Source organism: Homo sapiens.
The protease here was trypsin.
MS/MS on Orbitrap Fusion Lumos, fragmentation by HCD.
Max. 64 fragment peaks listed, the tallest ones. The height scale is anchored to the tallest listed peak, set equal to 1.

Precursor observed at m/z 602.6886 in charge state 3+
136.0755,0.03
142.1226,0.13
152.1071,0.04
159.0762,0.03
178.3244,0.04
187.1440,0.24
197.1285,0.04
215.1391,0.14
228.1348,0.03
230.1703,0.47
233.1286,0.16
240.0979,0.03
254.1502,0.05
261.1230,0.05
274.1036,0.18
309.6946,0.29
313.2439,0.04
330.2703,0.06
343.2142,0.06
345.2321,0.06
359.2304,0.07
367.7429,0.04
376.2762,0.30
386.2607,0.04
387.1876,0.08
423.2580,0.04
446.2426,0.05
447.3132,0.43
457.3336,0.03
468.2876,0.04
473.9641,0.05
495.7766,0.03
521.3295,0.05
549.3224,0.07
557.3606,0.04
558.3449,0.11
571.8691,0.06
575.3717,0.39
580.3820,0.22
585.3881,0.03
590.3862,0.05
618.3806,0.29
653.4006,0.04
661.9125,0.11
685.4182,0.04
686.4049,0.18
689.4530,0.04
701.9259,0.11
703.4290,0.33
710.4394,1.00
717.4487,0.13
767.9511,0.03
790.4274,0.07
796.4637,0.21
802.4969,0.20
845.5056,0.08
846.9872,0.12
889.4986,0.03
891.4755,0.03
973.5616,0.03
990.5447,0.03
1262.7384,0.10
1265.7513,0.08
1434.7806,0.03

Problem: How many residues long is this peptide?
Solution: A total of 12 residues.

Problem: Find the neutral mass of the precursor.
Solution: A neutral mass of 1805.044 Da follows from (m/z − 1.00728) × 3.

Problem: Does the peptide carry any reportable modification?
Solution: Yes. Mods: a TMT 6/10/11-plex tag on K7 and a TMT 6/10/11-plex tag on K12.

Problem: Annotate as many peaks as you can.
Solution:
- 376.2762: y1
- 447.3132: y2
- 575.3717: y3
- 703.4290: y4
- 802.4969: y5
- 580.3820: y6++
- 661.9125: y7++
- 710.4394: y8++
- 767.9511: y9++
- 796.4637: y10++
- 846.9872: y11++
- 215.1391: b2
- 387.1876: b4
- 557.3606: y3-H2O
- 558.3449: y3-NH3
- 685.4182: y4-H2O
- 686.4049: y4-NH3
- 571.8691: y6-NH3++
- 653.4006: y7-NH3++
- 701.9259: y8-NH3++
- 197.1285: b2-H2O
- 254.1502: b3-H2O
- 187.1440: a2
- 159.0762: int TG
- 228.1348: int VQ
- 233.1286: int PY-CO
- 261.1230: int PY
- 274.1036: int TGD
- 457.3336: int K[TMT6plex]V
- 521.3295: int YK[TMT6plex]
- 585.3881: int K[TMT6plex]VQ
- 618.3806: int PYK[TMT6plex]
- 717.4487: int PYK[TMT6plex]V
- 845.5056: int PYK[TMT6plex]VQ
- 973.5616: int PYK[TMT6plex]VQQ
- 136.0755: imm. Y
- 230.1703: tag ion

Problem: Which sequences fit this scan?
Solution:
* ITGDPYK[TMT6plex]VQQAK[TMT6plex]	almost certain, 99%

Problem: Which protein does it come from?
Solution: Far upstream element-binding protein 1 (FUBP1, Q96AE4), residues 237 to 248.

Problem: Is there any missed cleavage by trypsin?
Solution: The sequence shows 1: after K7.

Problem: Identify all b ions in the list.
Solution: b2 and b4.